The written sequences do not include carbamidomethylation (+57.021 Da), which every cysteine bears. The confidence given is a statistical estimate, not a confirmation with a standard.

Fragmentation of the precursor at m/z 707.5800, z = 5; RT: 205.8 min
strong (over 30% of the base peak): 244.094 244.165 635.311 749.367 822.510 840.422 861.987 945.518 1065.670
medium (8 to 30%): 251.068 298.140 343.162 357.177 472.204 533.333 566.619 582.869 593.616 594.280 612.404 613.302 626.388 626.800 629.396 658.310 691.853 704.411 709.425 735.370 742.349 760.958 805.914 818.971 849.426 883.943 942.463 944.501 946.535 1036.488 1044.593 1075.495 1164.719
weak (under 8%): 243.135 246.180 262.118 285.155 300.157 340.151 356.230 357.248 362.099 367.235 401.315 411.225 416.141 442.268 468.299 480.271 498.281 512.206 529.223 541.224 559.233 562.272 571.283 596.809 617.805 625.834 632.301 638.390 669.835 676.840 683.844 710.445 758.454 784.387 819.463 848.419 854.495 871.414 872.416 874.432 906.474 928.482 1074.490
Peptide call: GGNLRDKLDGNELDLSLSDLNEVPVKELAALPK via the M+1 peak - 85%; or something unlisted - 15%
Formula: C153H258N42O53
Bonds covered: 16 of 32
Observed mass: 3532.864 Da (M+1 peak)
Marked peaks:
244.17	y2
749.37	b14²⁺
1065.67	y10
861.99	y16²⁺
840.42	b16-H2O²⁺
635.31	b12²⁺
244.09	internal NE
704.41	y13²⁺
805.91	b15²⁺
691.85	b13²⁺
343.16	internal DLN
533.33	y10²⁺
582.87	y11²⁺
357.18	internal NEL
760.96	y14²⁺
1164.72	y11
849.43	b16²⁺
472.20	internal NELD
612.40	y6
566.62	b16³⁺
613.30	b6
626.80	b12-NH3²⁺
638.39	y12-H2O²⁺
854.50	b8
562.27	b11-NH3²⁺
498.28	b5
357.25	y3
285.16	internal GNL
416.14	internal DGNE
442.27	internal KELA
480.27	b5-H2O
243.14	internal EL

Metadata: Origin (species): Homo sapiens. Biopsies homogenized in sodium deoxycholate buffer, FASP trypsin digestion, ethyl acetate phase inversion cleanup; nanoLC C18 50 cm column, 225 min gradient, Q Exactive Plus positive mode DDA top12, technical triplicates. Recorded for this sample: material: colon mucosa biopsy (sigmoid); clinical group: ulcerative colitis (non-inflamed tissue); method: nanoLC C18, Q Exactive Plus, positive DDA, label-free. The protease used was trypsin. Spectra were acquired by HCD fragmentation.